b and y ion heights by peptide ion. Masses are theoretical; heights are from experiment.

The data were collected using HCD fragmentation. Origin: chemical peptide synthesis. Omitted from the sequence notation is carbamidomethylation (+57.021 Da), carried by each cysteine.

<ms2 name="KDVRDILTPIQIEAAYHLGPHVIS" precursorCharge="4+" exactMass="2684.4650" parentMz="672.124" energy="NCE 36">
<MZ>106.050 110.071 219.134 228.134 244.129 307.666 318.202 343.198 364.208 420.751 427.250 430.243 471.274 499.299 512.272 519.801 547.293 552.314 576.343 582.318 582.812 614.326 616.000 640.372 647.333 655.358 696.914 703.875 712.060 722.420 727.410 761.435 767.904 790.097 796.954 824.446 832.473 840.494 859.478 872.973 914.004 941.541 1022.542 1067.586 1093.579 1151.678 1164.616 1293.659</MZ>
<h>110 999 390 30 90 230 20 40 260 410 60 50 729 40 110 589 60 100 360 200 60 200 30 490 120 30 110 130 90 160 250 100 130 70 60 110 60 320 160 140 50 440 100 50 70 90 110 60</h>
<assignment>"y1+" "immonium H" "y2+" "y4++" "b2+" "b5++" "y3+" "b3+" "b6++" "b7++" "b11+++" "y8++" "b8++" "b4+" "y14+++" "b9++" "y10++" "y5+" "b10++" "y16+++" "y11++" "b5+" "y17+++" "b11++" "y12++" "b17+++" "b12++" "y13++" "b19+++" "y7+" "b6+" "b13++" "y14++" "b21+++" "b14++" "y15++" "b15++" "b7+" "y8+" "y16++" "b16++" "b8+" "y9+" "b19++" "y10+" "b10+" "y11+" "y12+"</assignment>
</ms2>

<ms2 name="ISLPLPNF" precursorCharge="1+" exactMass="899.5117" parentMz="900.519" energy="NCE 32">
<MZ>201.123 280.129 314.207 377.182 411.260 490.266 587.319</MZ>
<h>80 120 60 999 110 40 130</h>
<assignment>"b2+" "y2+" "b3+" "y3+" "b4+" "y4+" "y5+"</assignment>
</ms2>

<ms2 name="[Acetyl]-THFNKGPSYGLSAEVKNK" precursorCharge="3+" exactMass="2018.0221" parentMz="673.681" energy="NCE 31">
<MZ>131.081 147.113 261.156 281.124 344.703 364.180 388.219 389.251 412.706 428.193 444.761 456.222 473.272 488.319 537.754 542.236 554.803 566.265 617.362 622.807 646.846 666.323 670.331 675.357 688.399 701.841 727.352 739.404 766.362 775.431 796.426 815.897 824.405 869.960 879.944 888.515 911.437 936.966 938.489 945.536 1074.500 1108.600 1131.522 1195.632 1244.606 1292.684 1349.706</MZ>
<h>40 390 989 999 40 30 110 460 80 350 50 60 50 350 100 270 40 150 210 130 70 110 150 180 310 50 150 100 170 749 130 30 30 240 20 160 70 20 40 420 30 110 50 60 40 40 70</h>
<assignment>"y2++" "y1+" "y2+" "b2+" "y6++" "b6++" "y7++" "y3+" "b7++" "b3+" "y8++" "b8++" "y9++" "y4+" "b9++" "b4+" "y10++" "b10++" "y5+" "b11++" "y12++" "b12++" "b5+" "y13++" "y6+" "b13++" "b6+" "y14++" "b14++" "y7+" "y15++" "b15++" "b7+" "y16++" "b16++" "y8+" "b8+" "b17++" "y17++" "y9+" "b9+" "y10+" "b10+" "y11+" "b11+" "y12+" "y13+"</assignment>
</ms2>

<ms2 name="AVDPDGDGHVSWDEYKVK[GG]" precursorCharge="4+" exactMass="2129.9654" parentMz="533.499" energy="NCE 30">
<MZ>171.113 261.156 286.140 360.224 488.319 615.952 651.382 654.294 780.425 788.873 817.384 874.897 895.452 1081.531 1168.563 1267.632</MZ>
<h>999 509 490 170 180 939 280 240 230 160 230 589 430 160 260 90</h>
<assignment>"b2+" "y1+" "b3+" "y2+" "y3+" "y15+++" "y4+" "y16+++" "y5+" "y12++" "y13++" "y14++" "y6+" "y7+" "y8+" "y9+"</assignment>
</ms2>

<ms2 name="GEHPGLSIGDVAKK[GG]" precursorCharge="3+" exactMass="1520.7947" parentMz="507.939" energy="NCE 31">
<MZ>187.071 261.156 280.182 324.130 337.695 339.664 366.206 389.251 396.206 460.288 478.204 482.230 559.356 591.289 599.843 674.383 678.321 731.405 732.894 791.405 844.489 848.426 963.453 1062.521 1133.559</MZ>
<h>30 200 40 310 150 100 50 260 30 500 40 50 230 220 40 609 999 779 30 90 40 80 260 30 50</h>
<assignment>"b2+" "y1+" "y4++" "b3+" "y5++" "b7++" "y6++" "y2+" "b8++" "y3+" "b5+" "b10++" "y4+" "b6+" "y11++" "y5+" "b7+" "y6+" "y13++" "b8+" "y7+" "b9+" "b10+" "b11+" "b12+"</assignment>
</ms2>

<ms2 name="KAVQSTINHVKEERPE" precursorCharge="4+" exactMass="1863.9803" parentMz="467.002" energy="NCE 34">
<MZ>148.060 200.139 214.137 245.113 299.208 341.845 379.860 394.201 401.214 417.554 427.266 443.735 451.237 490.270 512.265 514.298 530.257 569.286 573.316 615.346 625.828 659.299 676.352 719.868 783.897 787.394 886.463 1023.522 1137.565</MZ>
<h>818 227 68 250 341 68 23 114 182 45 114 114 68 68 613 159 295 999 45 136 772 341 522 409 68 613 295 45 23</h>
<assignment>"y1+" "b2+" "b4++" "y2+" "b3+" "y8+++" "y9+++" "y6++" "y3+" "y10+++" "b4+" "y7++" "y11+++" "b9++" "y8++" "b5+" "y4+" "y9++" "b15+++" "b6+" "y10++" "y5+" "y11++" "y12++" "y13++" "y6+" "y7+" "y8+" "y9+"</assignment>
</ms2>

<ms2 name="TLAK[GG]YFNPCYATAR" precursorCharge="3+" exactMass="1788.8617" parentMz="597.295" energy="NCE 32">
<MZ>175.119 215.139 246.156 286.176 347.204 371.171 418.241 419.697 525.274 528.314 581.304 691.377 722.340 741.335 752.854 788.372 838.388 952.431 1099.499 1262.562</MZ>
<h>70 340 40 40 110 20 300 559 10 40 649 40 30 350 30 30 999 200 170 220</h>
<assignment>"y1+" "b2+" "y2+" "b3+" "y3+" "y6++" "y4+" "y7++" "b8++" "b4+" "y5+" "b5+" "b11++" "y6+" "y11++" "y12++" "y7+" "y8+" "y9+" "y10+"</assignment>
</ms2>

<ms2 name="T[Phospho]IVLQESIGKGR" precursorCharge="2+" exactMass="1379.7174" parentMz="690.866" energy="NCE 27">
<MZ>175.119 232.140 295.105 360.235 394.174 417.257 437.741 494.283 507.258 530.341 543.817 600.359 617.373 746.416 874.474 987.558 1086.627 1199.711</MZ>
<h>40 200 120 60 290 290 90 609 20 80 999 400 360 609 769 999 350 60</h>
<assignment>"y1+" "y2+" "b2+" "y3+" "b3+" "y4+" "y8++" "y9++" "b4+" "y5+" "y10++" "y11++" "y6+" "y7+" "y8+" "y9+" "y10+" "y11+"</assignment>
</ms2>

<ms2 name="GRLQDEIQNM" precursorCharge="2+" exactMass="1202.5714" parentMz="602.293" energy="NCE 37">
<MZ>150.058 214.130 264.101 455.272 570.299 699.342 812.426 940.485 1054.528</MZ>
<h>110 50 200 90 490 999 330 300 60</h>
<assignment>"y1+" "b2+" "y2+" "b4+" "b5+" "b6+" "b7+" "b8+" "b9+"</assignment>
</ms2>

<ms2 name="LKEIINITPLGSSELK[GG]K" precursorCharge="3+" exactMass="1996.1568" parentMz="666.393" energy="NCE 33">
<MZ>147.113 242.186 356.224 371.229 389.251 463.289 484.313 502.335 536.803 587.327 597.397 631.377 711.440 718.409 748.422 805.441 824.524 862.463 925.572 975.547 1072.600 1173.647</MZ>
<h>150 140 170 180 350 60 150 190 370 100 100 130 490 210 40 250 190 999 160 230 819 70</h>
<assignment>"y1+" "b2+" "b6++" "b3+" "y2+" "b8++" "b4+" "y3+" "y9++" "y10++" "b5+" "y4+" "b6+" "y5+" "b14++" "y6+" "b7+" "y7+" "b8+" "y8+" "y9+" "y10+"</assignment>
</ms2>

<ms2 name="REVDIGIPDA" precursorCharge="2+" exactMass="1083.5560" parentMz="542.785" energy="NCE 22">
<MZ>302.135 613.330 670.352 783.436</MZ>
<h>899 20 50 999</h>
<assignment>"y3+" "b5+" "b6+" "b7+"</assignment>
</ms2>

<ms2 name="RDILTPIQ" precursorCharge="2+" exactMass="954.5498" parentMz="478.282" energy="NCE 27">
<MZ>147.076 260.160 272.135 300.179 348.706 357.213 385.219 458.261 498.303 599.351 696.404 809.488</MZ>
<h>999 50 20 30 30 270 20 30 100 799 20 959</h>
<assignment>"y1+" "y2+" "b2+" "b5++" "b6++" "y3+" "b3+" "y4+" "b4+" "b5+" "b6+" "b7+"</assignment>
</ms2>

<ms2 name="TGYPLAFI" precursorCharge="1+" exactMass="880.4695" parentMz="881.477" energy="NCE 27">
<MZ>279.170 322.140 350.207 419.193 463.292 532.277 560.344 603.314 723.408 750.382</MZ>
<h>40 150 60 140 10 190 999 569 90 240</h>
<assignment>"y2+" "b3+" "y3+" "b4+" "y4+" "b5+" "y5+" "b6+" "y6+" "b7+"</assignment>
</ms2>